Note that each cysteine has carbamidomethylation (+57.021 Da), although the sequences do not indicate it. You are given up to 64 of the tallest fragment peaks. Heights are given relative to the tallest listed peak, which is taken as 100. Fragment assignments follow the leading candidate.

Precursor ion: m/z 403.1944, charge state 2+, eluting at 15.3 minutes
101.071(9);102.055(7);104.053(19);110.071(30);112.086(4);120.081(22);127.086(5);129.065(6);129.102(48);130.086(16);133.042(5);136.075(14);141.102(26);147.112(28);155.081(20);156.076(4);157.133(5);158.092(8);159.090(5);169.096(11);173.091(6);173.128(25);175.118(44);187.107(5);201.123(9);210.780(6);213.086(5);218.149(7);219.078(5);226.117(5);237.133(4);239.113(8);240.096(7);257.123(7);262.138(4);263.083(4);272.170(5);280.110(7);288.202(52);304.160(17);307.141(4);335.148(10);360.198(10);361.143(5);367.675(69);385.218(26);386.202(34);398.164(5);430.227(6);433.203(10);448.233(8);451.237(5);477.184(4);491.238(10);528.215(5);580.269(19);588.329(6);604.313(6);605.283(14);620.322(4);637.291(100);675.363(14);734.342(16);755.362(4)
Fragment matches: y5 at 637.291; y6^2 at 367.675; y1 at 175.118; a2 at 141.102; Imm-F at 120.081; y4 at 580.269; y2 at 304.160; y6 at 734.342; b2 at 169.096; y3 at 433.203; y1-NH3 at 158.092; Imm-E at 102.055; b3 at 226.117; Imm-R-NH3 at 112.086
Proposed peptide: APGFEER - 99%
Monoisotopic mass: 804.3766 Da
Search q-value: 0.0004
Source protein: protein-ribulosamine 3-kinase (LOC116288769, A0A6P8H884)
Measured neutral mass: 804.374 Da

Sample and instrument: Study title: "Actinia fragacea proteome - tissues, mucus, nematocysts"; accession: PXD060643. Sample: Actinia fragacea. Sample details: extract: SDT buffer protein extract, trypsin digest. Proteins were proteolysed with trypsin. The peptide ions were fragmented by HCD; the mass spectrometer was Q Exactive HF.